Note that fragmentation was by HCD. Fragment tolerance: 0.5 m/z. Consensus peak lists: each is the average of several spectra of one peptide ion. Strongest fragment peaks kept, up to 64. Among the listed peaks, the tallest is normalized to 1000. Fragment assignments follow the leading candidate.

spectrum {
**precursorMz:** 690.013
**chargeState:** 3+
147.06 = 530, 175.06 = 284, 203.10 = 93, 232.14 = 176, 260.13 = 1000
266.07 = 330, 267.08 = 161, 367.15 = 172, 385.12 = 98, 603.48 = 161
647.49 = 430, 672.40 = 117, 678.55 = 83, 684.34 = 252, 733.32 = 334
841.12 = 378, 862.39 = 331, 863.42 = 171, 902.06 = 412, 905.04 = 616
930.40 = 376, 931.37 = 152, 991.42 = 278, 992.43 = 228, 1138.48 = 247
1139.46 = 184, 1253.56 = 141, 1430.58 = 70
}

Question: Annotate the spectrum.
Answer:
260.13	y2
905.04	b15²⁺
147.06	y1
647.49	y16³⁺
902.06	y15²⁺
930.40	b8
733.32	y6
862.39	y7
266.07	b2
991.42	y8
684.34	precursor-H2O³⁺
1138.48	y9
1139.46	y9+i
367.15	y6²⁺
863.42	y7+i
603.48	b10²⁺ or b15³⁺
931.37	b8+i
1253.56	y10

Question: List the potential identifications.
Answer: KHLTSTFDFEETKEDIK
Chance of being right: 99%

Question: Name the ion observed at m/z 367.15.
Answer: m/z 367.15 is labelled y6²⁺, which refers to the last 6 residues (TKEDIK), charge 2+.

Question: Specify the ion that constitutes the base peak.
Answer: The ion at m/z 260.13 is y2, corresponding to the last 2 residues (IK), charge 1+.

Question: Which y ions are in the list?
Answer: y1, y2, y6, y7, y8, y9, y10, y15 and y16.